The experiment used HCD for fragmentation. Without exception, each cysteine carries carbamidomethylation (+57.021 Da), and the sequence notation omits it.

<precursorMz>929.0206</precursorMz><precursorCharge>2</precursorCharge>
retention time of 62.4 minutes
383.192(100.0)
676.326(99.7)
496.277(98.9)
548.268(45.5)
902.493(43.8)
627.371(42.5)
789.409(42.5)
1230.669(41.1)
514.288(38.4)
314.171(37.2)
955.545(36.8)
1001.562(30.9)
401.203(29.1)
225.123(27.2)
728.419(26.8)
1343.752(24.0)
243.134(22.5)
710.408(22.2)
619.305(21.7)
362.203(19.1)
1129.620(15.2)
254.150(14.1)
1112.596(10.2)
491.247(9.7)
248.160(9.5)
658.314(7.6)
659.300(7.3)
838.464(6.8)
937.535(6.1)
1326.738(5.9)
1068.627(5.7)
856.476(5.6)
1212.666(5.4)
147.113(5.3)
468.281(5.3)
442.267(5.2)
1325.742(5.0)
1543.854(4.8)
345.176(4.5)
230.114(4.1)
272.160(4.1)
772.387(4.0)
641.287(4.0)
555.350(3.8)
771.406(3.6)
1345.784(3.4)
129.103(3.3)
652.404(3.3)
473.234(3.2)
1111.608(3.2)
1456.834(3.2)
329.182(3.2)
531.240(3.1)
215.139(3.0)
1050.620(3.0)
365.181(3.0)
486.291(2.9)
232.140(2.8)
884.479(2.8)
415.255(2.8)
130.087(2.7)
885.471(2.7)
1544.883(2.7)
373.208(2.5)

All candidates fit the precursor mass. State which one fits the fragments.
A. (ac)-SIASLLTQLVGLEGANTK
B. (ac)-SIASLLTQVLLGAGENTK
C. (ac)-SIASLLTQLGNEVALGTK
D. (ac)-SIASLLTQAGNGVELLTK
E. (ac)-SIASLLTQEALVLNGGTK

Result: B, (ac)-SIASLLTQVLLGAGENTK. Tally of matched b and y ions: 19 for A, 23 for B, 15 for C, 15 for D and 16 for E.

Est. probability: 0.99
Fragment annotation: 147.11: y1 +K | 248.16: y2 +T | 362.20: y3 +N | 491.25: y4 +E | 548.27: y5 +G | 619.31: y6 +A | 676.33: y7 +G | 789.41: y8 +L | 902.49: y9 +L | 1001.56: y10 +V | 1129.62: y11 +Q | 1230.67: y12 +T | 1343.75: y13 +L | 1456.83: y14 +L | 243.13: b2 +(ac)-SI | 314.17: b3 +A | 401.20: b4 +S | 514.29: b5 +L | 627.37: b6 +L | 728.42: b7 +T | 856.48: b8 +Q | 955.55: b9 +V | 1068.63: b10 +L | 129.10: y1-18 | 130.09: y1-17 | 345.18: y3-17 | 473.23: y4-18 | 531.24: y5-17 | 658.31: y7-18 | 659.30: y7-17 | 771.41: y8-18 | 772.39: y8-17 | 884.48: y9-18 | 885.47: y9-17 | 1111.61: y11-18 | 1112.60: y11-17 | 1212.67: y12-18 | 1325.74: y13-18 | 1326.74: y13-17 | 225.12: b2-18 | 383.19: b4-18 | 496.28: b5-18 | 710.41: b7-18 | 838.46: b8-18 | 937.54: b9-18 | 1050.62: b10-18 | 215.14: a2 | 373.21: a4 | 486.29: a5 | 230.11: internal TQ | 254.15: internal IAS-18 | 272.16: internal IAS | 329.18: internal TQV | 415.26: internal SLLT | 442.27: internal LTQV